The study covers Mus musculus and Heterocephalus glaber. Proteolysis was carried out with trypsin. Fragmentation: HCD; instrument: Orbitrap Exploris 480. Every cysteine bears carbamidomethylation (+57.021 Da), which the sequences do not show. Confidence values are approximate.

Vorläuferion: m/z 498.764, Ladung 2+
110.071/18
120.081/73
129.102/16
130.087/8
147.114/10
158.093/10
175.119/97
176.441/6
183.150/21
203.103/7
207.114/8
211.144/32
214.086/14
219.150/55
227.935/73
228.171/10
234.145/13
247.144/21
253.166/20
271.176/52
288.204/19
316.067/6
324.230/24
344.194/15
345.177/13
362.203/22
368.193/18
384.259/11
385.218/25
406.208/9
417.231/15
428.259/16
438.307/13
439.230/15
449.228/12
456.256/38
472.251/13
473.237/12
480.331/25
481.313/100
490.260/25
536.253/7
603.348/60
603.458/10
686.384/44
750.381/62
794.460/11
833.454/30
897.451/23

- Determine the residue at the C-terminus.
  Lysine, symbol K.

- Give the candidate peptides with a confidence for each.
  VFM[Oxidation]LQQSK
How sure: secure, 99%

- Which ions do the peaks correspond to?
  - y(1) +K, 147.114
- y(2) +S, 234.145
- y(3) +Q, 362.203
- y(4) +Q, 490.260
- y(5) +L, 603.348
- y(6) +M[Oxidation], 750.381
- y(7) +F, 897.451
- y(7)²⁺, 449.228
- b(2) +VF, 247.144
- y(1)-H2O, 129.102
- y(1)-NH3, 130.087
- y(3)-H2O, 344.194
- y(3)-NH3, 345.177
- y(4)-H2O, 472.251
- y(4)-NH3, 473.237
- y(6)-CH4SO, 686.384
- y(7)-CH4SO, 833.454
- y(7)-CH4SO²⁺, 417.231
- a(2), 219.150
- FM[Oxidation]LQ internal, 536.253
- imm F, 120.081

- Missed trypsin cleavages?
  No missed cleavages.

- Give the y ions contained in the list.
  y1, y2, y3, y4, y5, y6 and y7.